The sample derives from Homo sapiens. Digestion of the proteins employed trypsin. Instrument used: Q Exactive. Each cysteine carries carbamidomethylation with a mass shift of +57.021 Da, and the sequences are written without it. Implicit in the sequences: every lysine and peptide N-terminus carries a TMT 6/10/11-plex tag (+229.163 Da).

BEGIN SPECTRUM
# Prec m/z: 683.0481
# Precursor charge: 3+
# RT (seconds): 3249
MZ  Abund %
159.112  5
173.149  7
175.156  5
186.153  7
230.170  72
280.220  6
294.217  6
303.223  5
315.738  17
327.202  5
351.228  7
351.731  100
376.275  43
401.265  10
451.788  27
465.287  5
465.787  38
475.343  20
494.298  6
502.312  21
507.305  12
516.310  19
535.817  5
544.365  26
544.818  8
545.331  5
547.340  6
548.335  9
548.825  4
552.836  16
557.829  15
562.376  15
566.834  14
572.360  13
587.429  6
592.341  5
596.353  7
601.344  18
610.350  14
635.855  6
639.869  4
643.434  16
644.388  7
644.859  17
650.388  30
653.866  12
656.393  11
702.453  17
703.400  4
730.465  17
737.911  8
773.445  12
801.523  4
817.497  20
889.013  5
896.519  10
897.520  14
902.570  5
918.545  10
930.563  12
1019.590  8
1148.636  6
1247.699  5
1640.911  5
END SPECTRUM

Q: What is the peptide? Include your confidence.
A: KDVETTSSVS(ph)VK
P(correct): 95%

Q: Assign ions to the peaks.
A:
b2++ 351.731
intact tag 230.170
y1 376.275
b4++ 465.787
p-H3PO4+++ 650.388
y3-H3PO4 544.365
y6-H3PO4 817.497
y2 475.343
b5++ 516.310
b7-H2O++ 601.344
y5-H3PO4 730.465
b2 702.453
b8-H2O++ 644.859
y4-H3PO4 643.434
b6-H2O++ 557.829
b7++ 610.350
b6++ 566.834
b4 930.563
b5-H2O++ 507.305
b8++ 653.866
y7-H3PO4 918.545
b3++ 401.265
b10-H3PO4++ 737.911
y8-H3PO4 1019.590
y9-H3PO4 1148.636
b1++ 294.217
b1 587.429
a4 902.570
y10-H3PO4 1247.699
b3 801.523
b9++ 703.400

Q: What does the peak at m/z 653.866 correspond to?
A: What appears at m/z 653.866 is b8++, namely the first 8 residues (KDVETTSS), charge 2+.